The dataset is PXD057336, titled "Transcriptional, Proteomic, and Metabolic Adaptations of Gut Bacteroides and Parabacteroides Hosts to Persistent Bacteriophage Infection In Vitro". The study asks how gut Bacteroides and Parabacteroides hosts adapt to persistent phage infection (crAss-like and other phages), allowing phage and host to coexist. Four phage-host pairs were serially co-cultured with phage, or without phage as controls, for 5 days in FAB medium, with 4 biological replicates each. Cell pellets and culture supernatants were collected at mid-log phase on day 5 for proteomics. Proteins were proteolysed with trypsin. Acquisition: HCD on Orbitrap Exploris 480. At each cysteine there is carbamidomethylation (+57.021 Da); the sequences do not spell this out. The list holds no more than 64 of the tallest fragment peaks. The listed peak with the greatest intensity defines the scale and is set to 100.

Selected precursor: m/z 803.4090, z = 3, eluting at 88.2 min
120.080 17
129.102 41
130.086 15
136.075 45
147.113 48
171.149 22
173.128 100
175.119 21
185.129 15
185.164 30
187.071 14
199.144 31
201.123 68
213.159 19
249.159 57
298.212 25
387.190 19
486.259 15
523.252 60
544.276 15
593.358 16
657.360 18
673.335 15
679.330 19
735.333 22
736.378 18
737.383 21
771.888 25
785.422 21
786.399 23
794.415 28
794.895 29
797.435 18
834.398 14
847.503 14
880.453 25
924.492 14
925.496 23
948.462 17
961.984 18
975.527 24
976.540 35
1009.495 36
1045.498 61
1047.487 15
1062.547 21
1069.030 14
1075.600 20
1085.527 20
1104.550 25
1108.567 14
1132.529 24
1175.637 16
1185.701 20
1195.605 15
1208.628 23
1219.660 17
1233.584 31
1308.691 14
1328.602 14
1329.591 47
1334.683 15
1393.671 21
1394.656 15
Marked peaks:
147.113  y1 +K
735.333  y6
834.398  y7 +V
948.462  y8 +N
1045.498  y9 +P
523.252  y9²⁺
1132.529  y10 +S
1233.584  y11 +T
961.984  y17²⁺
1069.030  y19²⁺ +DV
1104.550  y20²⁺ +A
201.123  b2 +SL
387.190  b4 +AD
486.259  b5 +V
1062.547  b10
1175.637  b11 +I
129.102  y1-H2O
130.086  y1-NH3
173.128  a2
136.075  immonium Y
Sequences that fit: {"SLADVIDKYGITSPNVCEEAVK": 0.99}
Calculated monoisotopic mass: 2407.1941 Da
Error: +4.6 ppm
Intensity explained: 41%
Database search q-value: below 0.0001
Order not fixed by the main ion series: S1-L2, I6-G10, C17-V21